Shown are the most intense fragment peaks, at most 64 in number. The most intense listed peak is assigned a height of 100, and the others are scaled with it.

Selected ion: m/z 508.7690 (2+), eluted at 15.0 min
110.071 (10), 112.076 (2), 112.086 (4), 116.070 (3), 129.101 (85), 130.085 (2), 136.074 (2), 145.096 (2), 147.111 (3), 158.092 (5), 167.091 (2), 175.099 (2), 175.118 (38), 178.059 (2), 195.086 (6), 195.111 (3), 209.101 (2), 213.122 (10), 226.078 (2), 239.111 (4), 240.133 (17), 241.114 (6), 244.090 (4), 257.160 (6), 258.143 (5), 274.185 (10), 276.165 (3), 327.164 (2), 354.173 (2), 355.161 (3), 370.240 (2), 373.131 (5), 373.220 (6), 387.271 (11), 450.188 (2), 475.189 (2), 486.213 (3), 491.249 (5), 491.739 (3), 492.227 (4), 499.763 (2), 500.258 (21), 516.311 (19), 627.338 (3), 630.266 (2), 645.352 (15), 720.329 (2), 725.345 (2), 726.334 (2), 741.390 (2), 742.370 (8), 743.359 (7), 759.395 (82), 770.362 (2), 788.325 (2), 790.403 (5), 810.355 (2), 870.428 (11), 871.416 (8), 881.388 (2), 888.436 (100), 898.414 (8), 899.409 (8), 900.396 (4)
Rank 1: KENEELVR
Probability correct: 0.99
Chemical formula: C42H73N13O16; Theoretical neutral mass: 1015.5298 Da; Mass error: -6.3 ppm; Observed mass: 1015.523 Da; Order taken from the database: none
Fragment matches: {"y1 +R": 175.118, "y2 +V": 274.185, "y3 +L": 387.271, "y4 +E": 516.311, "y5 +E": 645.352, "y6 +N": 759.395, "y7 +E": 888.436, "b2 +KE": 258.143, "b5 +NEE": 630.266, "b6 +L": 743.359, "y1-NH3": 158.092, "y2-NH3": 257.160, "y3-NH3": 370.240, "y5-H2O": 627.338, "y6-H2O": 741.390, "y6-NH3": 742.370, "y7-H2O": 870.428, "y7-NH3": 871.416, "b2-H2O": 240.133, "b2-NH3": 241.114, "b3-H2O": 354.173, "b3-NH3": 355.161, "b6-H2O": 725.345, "b6-NH3": 726.334, "prec-H2O^2": 499.763, "prec-NH3^2": 500.258, "int(EN)": 244.090, "int(ENE)": 373.131, "int(NEEL)": 486.213, "immonium R-NH3": 112.086}

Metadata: The proteins had been digested by trypsin. Peptides were fragmented with HCD and the spectra were recorded on Orbitrap Exploris 480.